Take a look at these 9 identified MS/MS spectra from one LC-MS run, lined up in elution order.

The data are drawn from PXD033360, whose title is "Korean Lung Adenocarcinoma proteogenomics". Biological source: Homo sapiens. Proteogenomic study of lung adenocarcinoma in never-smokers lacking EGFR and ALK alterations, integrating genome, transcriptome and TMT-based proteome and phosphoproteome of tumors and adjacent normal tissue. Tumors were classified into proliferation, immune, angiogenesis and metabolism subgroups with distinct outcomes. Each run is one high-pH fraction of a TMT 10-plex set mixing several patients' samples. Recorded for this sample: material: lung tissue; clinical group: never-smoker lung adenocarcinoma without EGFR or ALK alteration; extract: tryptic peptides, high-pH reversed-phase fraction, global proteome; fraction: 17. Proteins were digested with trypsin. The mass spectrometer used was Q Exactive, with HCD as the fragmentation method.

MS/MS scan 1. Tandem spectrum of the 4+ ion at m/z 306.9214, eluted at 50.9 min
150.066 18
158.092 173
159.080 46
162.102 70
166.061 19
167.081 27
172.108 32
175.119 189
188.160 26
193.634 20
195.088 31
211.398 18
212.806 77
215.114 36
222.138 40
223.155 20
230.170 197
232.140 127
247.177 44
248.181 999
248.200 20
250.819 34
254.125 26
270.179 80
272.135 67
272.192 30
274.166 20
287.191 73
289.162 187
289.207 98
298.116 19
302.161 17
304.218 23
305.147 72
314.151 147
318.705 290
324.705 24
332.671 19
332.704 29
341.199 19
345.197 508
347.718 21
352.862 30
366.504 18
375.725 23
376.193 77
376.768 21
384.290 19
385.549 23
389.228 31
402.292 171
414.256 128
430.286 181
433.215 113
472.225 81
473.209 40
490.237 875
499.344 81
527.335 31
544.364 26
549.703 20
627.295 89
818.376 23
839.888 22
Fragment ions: 175.119 is y1, 232.140 is y2, 289.162 is y3, 376.193 is y4, 433.215 is y5, 490.237 is y6, 627.295 is y7, 314.151 is y7^2, 158.092 is y1-17, 215.114 is y2-17, 272.135 is y3-17, 472.225 is y6-18, 473.209 is y6-17, 305.147 is y7-18^2, 230.170 is cleaved tag
Call: (tmt)-APSIHGGSGGR (very strong)
Mods: a TMT 6/10/11-plex tag on the N-terminus; Matched intensity: 40%; Bond coverage: 7 of 10; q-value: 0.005

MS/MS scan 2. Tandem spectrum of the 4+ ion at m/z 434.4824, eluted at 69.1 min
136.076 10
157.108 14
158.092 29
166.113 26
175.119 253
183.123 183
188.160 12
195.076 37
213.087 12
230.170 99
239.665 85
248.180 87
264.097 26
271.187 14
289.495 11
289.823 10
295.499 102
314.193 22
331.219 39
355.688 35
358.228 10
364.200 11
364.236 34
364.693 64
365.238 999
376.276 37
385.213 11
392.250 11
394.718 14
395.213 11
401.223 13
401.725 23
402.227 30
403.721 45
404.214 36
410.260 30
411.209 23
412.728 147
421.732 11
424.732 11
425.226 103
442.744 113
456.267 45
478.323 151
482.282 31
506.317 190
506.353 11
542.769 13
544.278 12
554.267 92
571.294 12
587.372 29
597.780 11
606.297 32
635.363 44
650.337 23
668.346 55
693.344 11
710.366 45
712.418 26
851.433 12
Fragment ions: 175.119 is y1, 331.219 is y2, 166.113 is y2^2, 442.744 is y7^2, 295.499 is y7^3, 506.317 is b2, 635.363 is b3, 851.433 is b5, 157.108 is y1-18, 158.092 is y1-17, 314.193 is y2-17, 385.213 is y6-18^2, 606.297 is y10-18^2, 365.238 is a1, 478.323 is a2, 213.087 is internal-DP, 554.267 is internal-PANRD, 710.366 is internal-PANRDR, 136.076 is immonium Y, 230.170 is cleaved tag
Call: (tmt)-YIETDPANRDRR (strong)
Mods: a TMT 6/10/11-plex tag on the N-terminus; Matched intensity: 61%; Bond coverage: 5 of 11; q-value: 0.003

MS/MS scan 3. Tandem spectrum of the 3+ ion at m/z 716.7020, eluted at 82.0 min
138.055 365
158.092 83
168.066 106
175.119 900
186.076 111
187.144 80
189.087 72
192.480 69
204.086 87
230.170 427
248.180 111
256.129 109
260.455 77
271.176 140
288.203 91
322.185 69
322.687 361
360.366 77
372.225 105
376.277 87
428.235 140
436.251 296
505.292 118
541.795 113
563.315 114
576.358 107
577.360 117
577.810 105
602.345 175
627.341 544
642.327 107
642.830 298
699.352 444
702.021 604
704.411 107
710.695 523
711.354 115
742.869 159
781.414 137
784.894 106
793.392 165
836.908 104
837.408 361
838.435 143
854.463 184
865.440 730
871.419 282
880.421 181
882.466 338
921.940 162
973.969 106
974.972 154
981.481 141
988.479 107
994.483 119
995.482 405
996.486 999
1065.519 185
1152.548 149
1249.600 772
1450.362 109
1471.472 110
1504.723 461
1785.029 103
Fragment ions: 175.119 is y1, 288.203 is y2, 563.315 is y5, 865.440 is y9, 994.483 is y10, 1065.519 is y11, 1152.548 is y12, 1249.600 is y13, 1504.723 is y16, 322.687 is b4^2, 577.810 is b10^2, 642.327 is b11^2, 699.352 is b13^2, 742.869 is b14^2, 793.392 is b15^2, 836.908 is b16^2, 880.421 is b17^2, 158.092 is y1-17, 271.176 is y2-17, 372.225 is y3-17, 627.341 is b4-17, 781.414 is b6-17, 882.466 is b7-17, 871.419 is b17-18^2, 921.940 is b18-18^2, 710.695 is prec-18^3, 189.087 is internal-ST, 256.129 is internal-PGT, 230.170 is cleaved tag
Call: (tmt)-GNSRPGTPSAEGGSTSSTLR (very strong)
Mods: a TMT 6/10/11-plex tag on the N-terminus; Matched intensity: 56%; Bond coverage: 13 of 19; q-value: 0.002

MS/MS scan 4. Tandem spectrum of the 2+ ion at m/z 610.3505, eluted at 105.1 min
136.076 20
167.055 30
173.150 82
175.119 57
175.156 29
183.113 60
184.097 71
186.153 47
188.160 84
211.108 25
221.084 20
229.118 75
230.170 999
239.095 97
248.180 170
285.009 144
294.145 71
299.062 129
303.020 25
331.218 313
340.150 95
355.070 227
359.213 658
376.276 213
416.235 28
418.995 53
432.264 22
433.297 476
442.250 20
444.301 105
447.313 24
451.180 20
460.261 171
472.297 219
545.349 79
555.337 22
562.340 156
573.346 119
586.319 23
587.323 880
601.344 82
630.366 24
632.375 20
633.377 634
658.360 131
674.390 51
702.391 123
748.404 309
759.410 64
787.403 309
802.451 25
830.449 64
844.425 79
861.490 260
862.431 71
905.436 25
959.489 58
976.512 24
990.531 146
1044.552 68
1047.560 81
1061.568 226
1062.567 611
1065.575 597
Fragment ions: 376.276 is y1, 433.297 is y2, 562.340 is y3, 633.377 is y4, 748.404 is y5, 861.490 is y6, 359.213 is b1, 472.297 is b2, 587.323 is b3, 658.360 is b4, 787.403 is b5, 844.425 is b6, 331.218 is a1, 444.301 is a2, 630.366 is a4, 759.410 is a5, 601.344 is prec-18^2, 229.118 is internal-ID, 230.170 is cleaved tag
Call: (tmt)-EIDAEGK(tmt) (very strong)
Mods: a TMT 6/10/11-plex tag on the N-terminus and a TMT 6/10/11-plex tag on K7; Matched intensity: 58%; Bond coverage: 6 of 6; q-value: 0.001

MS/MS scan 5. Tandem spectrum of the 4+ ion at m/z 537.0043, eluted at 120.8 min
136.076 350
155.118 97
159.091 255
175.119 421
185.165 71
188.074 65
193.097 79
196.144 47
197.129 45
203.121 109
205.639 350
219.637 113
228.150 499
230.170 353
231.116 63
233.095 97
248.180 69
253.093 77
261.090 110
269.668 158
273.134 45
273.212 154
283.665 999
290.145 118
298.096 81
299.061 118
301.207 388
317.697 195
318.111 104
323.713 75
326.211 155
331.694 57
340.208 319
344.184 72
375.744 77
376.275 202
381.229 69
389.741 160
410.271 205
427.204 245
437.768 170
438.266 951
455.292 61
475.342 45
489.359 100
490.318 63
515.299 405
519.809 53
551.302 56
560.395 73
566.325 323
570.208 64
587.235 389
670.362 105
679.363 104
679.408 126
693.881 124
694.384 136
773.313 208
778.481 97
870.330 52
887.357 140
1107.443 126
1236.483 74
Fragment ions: 175.119 is y1, 290.145 is y2, 427.204 is y3, 587.235 is y4, 773.313 is y5, 887.357 is y6, 1107.443 is y8, 1236.483 is y9, 301.207 is b1, 438.266 is b2, 219.637 is b2^2, 566.325 is b3, 283.665 is b3^2, 679.408 is b4, 340.208 is b4^2, 778.481 is b5, 389.741 is b5^2, 570.208 is y4-17, 870.330 is y6-17, 331.694 is b4-17^2, 381.229 is b5-17^2, 273.212 is a1, 410.271 is a2, 203.121 is internal-VM-28, 231.116 is internal-VM, 233.095 is internal-ME-28, 253.093 is internal-HD, 261.090 is internal-ME, 298.096 is internal-C(cam)H, 318.111 is internal-MEG, 136.076 is immonium Y, 159.091 is immonium W, 230.170 is cleaved tag
Call: (tmt)-AHQLVMEGYNWC(cam)HDR (very strong)
Mods: a TMT 6/10/11-plex tag on the N-terminus and carbamidomethylation on C12; Matched intensity: 65%; Bond coverage: 13 of 14; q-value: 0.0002

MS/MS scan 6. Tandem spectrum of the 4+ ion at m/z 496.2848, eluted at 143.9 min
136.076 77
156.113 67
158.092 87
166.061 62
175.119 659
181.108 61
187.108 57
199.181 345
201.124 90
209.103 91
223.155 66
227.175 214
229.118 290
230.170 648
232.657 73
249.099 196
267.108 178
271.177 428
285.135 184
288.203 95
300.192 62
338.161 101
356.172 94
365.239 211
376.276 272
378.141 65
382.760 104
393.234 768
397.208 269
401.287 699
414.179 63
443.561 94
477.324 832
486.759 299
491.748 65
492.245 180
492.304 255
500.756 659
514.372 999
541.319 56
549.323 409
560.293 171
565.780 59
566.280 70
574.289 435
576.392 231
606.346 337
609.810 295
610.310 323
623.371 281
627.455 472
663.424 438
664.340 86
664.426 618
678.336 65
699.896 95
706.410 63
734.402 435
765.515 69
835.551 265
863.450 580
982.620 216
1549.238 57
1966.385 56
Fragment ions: 175.119 is y1, 288.203 is y2, 401.287 is y3, 514.372 is y4, 627.455 is y5, 382.760 is y6^2, 835.551 is y7, 982.620 is y8, 393.234 is b1, 492.304 is b2, 549.323 is b3, 606.346 is b4, 734.402 is b5, 863.450 is b6, 500.756 is b7^2, 574.289 is b8^2, 609.810 is b9^2, 678.336 is b10^2, 158.092 is y1-17, 271.177 is y2-17, 491.748 is b7-18^2, 492.245 is b7-17^2, 565.780 is b8-17^2, 365.239 is a1, 706.410 is a5, 181.108 is internal-AH-28, 199.181 is internal-LL-28, 209.103 is internal-AH, 227.175 is internal-LL, 249.099 is internal-EH-18, 267.108 is internal-EH, 285.135 is internal-HF, 356.172 is internal-HFA, 414.179 is internal-EHF, 136.076 is immonium Y, 230.170 is cleaved tag, 566.280 is b8-17^2 13C, 610.310 is b9^2 13C
Call: (tmt)-YVGGQEHFAHLLILR (very strong)
Mods: a TMT 6/10/11-plex tag on the N-terminus; Matched intensity: 70%; Bond coverage: 14 of 14; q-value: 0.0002

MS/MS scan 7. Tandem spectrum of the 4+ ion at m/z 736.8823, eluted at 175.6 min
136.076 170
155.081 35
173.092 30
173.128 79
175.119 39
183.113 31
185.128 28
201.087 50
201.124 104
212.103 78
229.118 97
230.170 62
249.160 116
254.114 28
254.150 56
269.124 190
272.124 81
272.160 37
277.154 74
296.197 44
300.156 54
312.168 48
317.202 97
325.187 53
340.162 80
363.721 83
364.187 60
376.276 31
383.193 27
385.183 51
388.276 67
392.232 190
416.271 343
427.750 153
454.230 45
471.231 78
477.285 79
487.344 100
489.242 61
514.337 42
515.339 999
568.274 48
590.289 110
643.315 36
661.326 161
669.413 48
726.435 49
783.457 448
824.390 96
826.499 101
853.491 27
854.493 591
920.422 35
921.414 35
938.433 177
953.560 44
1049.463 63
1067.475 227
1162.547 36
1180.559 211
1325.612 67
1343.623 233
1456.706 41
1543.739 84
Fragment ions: 175.119 is y1, 317.202 is b1, 416.271 is b2, 515.339 is b3, 669.413 is b5, 726.435 is b6, 783.457 is b7, 854.493 is b8, 953.560 is b9, 489.242 is y5-64, 590.289 is y6-64, 661.326 is y7-64, 824.390 is y8-64, 938.433 is y9-64, 1067.475 is y10-64, 1180.559 is y11-64, 1343.623 is y12-64, 1456.706 is y13-64, 1543.739 is y14-64, 388.276 is a2, 487.344 is a3, 826.499 is a8, 155.081 is internal-PG, 173.092 is internal-AT, 173.128 is internal-LS-28, 183.113 is internal-LS-18, 185.128 is internal-AL, 201.087 is internal-EA, 201.124 is internal-LS, 212.103 is internal-PGG, 229.118 is internal-VE, 249.160 is internal-IY-28, 254.114 is internal-EAA-18, 254.150 is internal-VPG, 269.124 is internal-PGGG, 272.124 is internal-EAA, 272.160 is internal-ALS, 277.154 is internal-IY, 296.197 is internal-VVP, 300.156 is internal-AVE, 340.162 is internal-PGGGA, 364.187 is internal-SIY, 136.076 is immonium Y, 230.170 is cleaved tag
Call: (tmt)-SVVPGGGAVEAALSIYLENYATSM(ox)GSR (strong)
Mods: a TMT 6/10/11-plex tag on the N-terminus and oxidation on M24; Matched intensity: 83%; Bond coverage: 9 of 26; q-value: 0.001

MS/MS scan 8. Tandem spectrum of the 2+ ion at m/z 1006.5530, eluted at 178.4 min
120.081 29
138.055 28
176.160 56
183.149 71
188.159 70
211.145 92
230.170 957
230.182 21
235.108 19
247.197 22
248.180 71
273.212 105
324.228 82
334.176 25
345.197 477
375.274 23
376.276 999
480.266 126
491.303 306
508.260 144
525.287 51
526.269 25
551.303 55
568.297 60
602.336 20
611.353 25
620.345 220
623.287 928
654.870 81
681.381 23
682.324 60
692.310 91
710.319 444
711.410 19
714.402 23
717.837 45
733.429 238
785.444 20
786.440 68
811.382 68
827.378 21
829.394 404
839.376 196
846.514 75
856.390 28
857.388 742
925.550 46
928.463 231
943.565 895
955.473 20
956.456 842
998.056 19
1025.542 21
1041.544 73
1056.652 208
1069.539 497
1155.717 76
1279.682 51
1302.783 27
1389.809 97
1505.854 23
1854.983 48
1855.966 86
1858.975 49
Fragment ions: 376.276 is y1, 491.303 is y2, 620.345 is y3, 733.429 is y4, 846.514 is y5, 943.565 is y6, 1056.652 is y7, 1155.717 is y8, 1302.783 is y9, 1389.809 is y10, 345.197 is b1, 508.260 is b2, 623.287 is b3, 710.319 is b4, 857.388 is b5, 956.456 is b6, 1069.539 is b7, 1279.682 is b9, 602.336 is y3-18, 925.550 is y6-18, 692.310 is b4-18, 839.376 is b5-18, 480.266 is a2, 682.324 is a4, 829.394 is a5, 928.463 is a6, 1041.544 is a7, 183.149 is internal-LP-28, 211.145 is internal-LP, 235.108 is internal-SF, 324.228 is internal-LPL, 334.176 is internal-SFV, 568.297 is internal-PLLED, 120.081 is immonium F, 230.170 is cleaved tag
Call: (tmt)-DYDSFVLPLLEDK(tmt) (very strong)
Mods: a TMT 6/10/11-plex tag on the N-terminus and a TMT 6/10/11-plex tag on K13; Matched intensity: 89%; Bond coverage: 12 of 12; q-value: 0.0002

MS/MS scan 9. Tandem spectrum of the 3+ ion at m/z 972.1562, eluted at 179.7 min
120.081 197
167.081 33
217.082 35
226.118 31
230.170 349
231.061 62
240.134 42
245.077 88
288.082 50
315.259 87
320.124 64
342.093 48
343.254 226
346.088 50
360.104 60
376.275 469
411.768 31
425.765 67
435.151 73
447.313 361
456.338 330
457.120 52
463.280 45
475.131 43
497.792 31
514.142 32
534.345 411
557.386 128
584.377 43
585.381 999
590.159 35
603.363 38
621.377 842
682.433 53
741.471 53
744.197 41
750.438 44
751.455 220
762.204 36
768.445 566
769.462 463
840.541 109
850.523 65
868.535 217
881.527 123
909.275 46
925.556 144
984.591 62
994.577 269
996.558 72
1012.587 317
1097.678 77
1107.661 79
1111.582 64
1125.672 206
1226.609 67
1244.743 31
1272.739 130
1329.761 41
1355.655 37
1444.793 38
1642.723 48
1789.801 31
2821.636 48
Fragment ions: 376.275 is y1, 447.313 is y2, 534.345 is y3, 621.377 is y4, 768.445 is y5, 881.527 is y6, 996.558 is y7, 1111.582 is y8, 1226.609 is y9, 1355.655 is y10, 1642.723 is y13, 1789.801 is y14, 343.254 is b1, 456.338 is b2, 585.381 is b3, 682.433 is b4, 769.462 is b5, 868.535 is b6, 925.556 is b7, 1012.587 is b8, 1125.672 is b9, 1272.739 is b10, 1329.761 is b11, 1444.793 is b12, 603.363 is y4-18, 750.438 is y5-18, 751.455 is b5-18, 850.523 is b6-18, 994.577 is b8-18, 1107.661 is b9-18, 315.259 is a1, 557.386 is a3, 741.471 is a5, 840.541 is a6, 984.591 is a8, 1097.678 is a9, 1244.743 is a10, 217.082 is internal-DE-28, 231.061 is internal-DD, 245.077 is internal-DE, 288.082 is internal-GDD, 320.124 is internal-FGD, 342.093 is internal-DDE-18, 346.088 is internal-DDD, 360.104 is internal-DDE, 435.151 is internal-FGDD, 475.131 is internal-DDED, 120.081 is immonium F, 230.170 is cleaved tag
Call: (tmt)-LLEPSVGSLFGDDEDDDLFSSAK(tmt) (very strong)
Mods: a TMT 6/10/11-plex tag on the N-terminus and a TMT 6/10/11-plex tag on K23; Matched intensity: 93%; Bond coverage: 22 of 22; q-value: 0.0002